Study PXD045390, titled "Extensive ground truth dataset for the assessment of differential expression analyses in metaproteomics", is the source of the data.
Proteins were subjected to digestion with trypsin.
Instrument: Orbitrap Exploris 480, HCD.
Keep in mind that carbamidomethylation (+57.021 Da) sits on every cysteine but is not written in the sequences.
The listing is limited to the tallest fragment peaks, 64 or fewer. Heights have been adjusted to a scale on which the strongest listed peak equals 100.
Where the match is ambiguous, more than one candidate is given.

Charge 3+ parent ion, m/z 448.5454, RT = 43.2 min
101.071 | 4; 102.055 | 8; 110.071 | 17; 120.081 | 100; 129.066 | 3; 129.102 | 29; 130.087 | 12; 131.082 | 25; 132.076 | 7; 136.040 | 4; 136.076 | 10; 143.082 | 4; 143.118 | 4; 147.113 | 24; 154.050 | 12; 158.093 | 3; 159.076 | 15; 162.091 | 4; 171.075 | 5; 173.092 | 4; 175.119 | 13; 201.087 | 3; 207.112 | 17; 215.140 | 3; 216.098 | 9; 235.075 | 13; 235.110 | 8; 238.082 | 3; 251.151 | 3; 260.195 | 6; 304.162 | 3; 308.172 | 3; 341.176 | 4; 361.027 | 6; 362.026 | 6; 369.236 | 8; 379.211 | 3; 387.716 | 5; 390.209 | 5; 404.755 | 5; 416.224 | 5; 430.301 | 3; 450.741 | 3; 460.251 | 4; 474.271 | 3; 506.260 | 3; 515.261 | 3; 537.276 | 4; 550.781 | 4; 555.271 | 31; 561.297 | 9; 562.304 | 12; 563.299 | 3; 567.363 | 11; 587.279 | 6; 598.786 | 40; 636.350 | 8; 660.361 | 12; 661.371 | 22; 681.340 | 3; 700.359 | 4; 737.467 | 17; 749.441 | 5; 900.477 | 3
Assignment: FSGYDRVEGGTR (strong, 90%)
Mods: none
Calculated mass: 1342.6266 Da
Error: -9.1 ppm
Explained intensity: 38%
Residues whose order the peaks leave open: G3-D5, R6-E8, G9-T11
Annotation:
102.055 → imm. E
120.081 → imm. F
136.076 → imm. Y
158.093 → y1-NH3
175.119 → y1
207.112 → a2
235.110 → b2
387.716 → y7 2+
390.209 → y4
555.271 → y10 2+
598.786 → y11 2+
Looks chimeric with: SAGLHAVLK, charge 2, m/z 448.27; its peaks: y1 147.113, b2 159.076, b3 216.098, y2 260.195, y4 430.301, b6 537.276, y5 567.363, b7 636.350, y7 737.467